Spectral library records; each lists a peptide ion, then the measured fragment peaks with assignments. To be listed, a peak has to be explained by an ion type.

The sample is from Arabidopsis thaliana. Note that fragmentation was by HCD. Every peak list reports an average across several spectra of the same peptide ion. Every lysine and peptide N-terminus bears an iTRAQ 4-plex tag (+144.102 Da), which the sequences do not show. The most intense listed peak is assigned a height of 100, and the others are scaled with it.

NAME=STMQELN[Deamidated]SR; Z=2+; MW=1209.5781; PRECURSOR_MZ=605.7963
mass/charge & Abund & assignment \\
145.108 & 7 & intact tag \\
157.108 & 2 & y1-H2O \\
158.092 & 10 & y1-NH3 \\
175.119 & 16 & y1 \\
204.146 & 5 & a1 \\
232.141 & 9 & b1 \\
244.141 & 5 & y2-H2O \\
245.125 & 11 & y2-NH3 \\
258.109 & 2 & internal-QE \\
262.151 & 100 & y2 \\
305.194 & 1 & a2 \\
315.179 & 3 & b2-H2O \\
333.190 & 8 & b2 \\
359.167 & 1 & y3-H2O \\
360.151 & 3 & y3-NH3 \\
377.178 & 5 & y3 \\
436.236 & 4 & a3 \\
446.222 & 1 & b3-H2O \\
464.229 & 5 & b3 \\
490.264 & 2 & y4 \\
564.296 & 1 & a4 \\
592.290 & 7 & b4 \\
721.333 & 4 & b5 \\
722.325 & 1 & b5 isotope \\
$$$$
Chance of being right: 0.99